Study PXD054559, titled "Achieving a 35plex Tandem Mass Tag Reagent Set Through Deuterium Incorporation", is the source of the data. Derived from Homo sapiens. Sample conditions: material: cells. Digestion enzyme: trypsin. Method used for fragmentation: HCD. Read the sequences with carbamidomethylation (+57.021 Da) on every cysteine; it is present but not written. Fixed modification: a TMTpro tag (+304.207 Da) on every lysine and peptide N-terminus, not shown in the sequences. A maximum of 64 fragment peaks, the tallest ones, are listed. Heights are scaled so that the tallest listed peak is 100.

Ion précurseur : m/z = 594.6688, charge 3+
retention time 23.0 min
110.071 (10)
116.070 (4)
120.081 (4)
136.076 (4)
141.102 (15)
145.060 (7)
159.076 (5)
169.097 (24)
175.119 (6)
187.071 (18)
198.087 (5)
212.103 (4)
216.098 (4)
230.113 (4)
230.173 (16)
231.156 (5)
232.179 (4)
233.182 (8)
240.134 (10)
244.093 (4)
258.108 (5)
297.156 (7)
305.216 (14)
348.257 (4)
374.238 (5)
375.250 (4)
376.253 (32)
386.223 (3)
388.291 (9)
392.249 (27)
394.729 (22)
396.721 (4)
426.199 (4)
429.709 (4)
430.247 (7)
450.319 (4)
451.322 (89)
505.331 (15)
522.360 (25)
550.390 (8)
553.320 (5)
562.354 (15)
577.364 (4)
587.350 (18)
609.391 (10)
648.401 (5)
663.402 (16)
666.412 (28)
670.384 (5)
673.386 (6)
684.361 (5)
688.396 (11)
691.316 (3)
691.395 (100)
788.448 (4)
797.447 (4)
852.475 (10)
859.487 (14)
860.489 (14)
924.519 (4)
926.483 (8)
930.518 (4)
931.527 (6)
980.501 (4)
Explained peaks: int(PA-CO) = 141.102; int(GS) = 145.060; int(SA) = 159.076; int(PA) = 169.097; int(GE) = 187.071; int(GSA-H2O) = 198.087; int(GSA) = 216.098; int(PAA) = 240.134; int(GEG) = 244.093; int(AGE) = 258.108; int(PAAG) = 297.156; tag ion = 305.216; b1 = 392.249; int(PAAGE) = 426.199; y1 = 451.322; b2 = 505.331; y2 = 522.360; b3 = 562.354; y3 = 609.391; y4-H2O = 648.401; a4 = 663.402; y4 = 666.412; b4-H2O = 673.386; b4 = 691.395; b5 = 788.448; y6 = 852.475; b6 = 859.487; b6 isotope = 860.489; b7 = 930.518
Ranking:
1. SLGEPAAGEGSAK 0.99
Formula: C64[13C]14H130N16[15N]4O26 | Calculated monoisotopic mass: 1780.9816 Da | Precursor error: +1.7 ppm | Intensity explained: 67% | Backbone bonds with an ion: 11 of 12 | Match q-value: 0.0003 | Protein: Ribonuclease P protein subunit p25 (RPP25, Q9BUL9) | Location: 172-184 | Species: Homo sapiens | Residues whose order the peaks leave open: G8-E9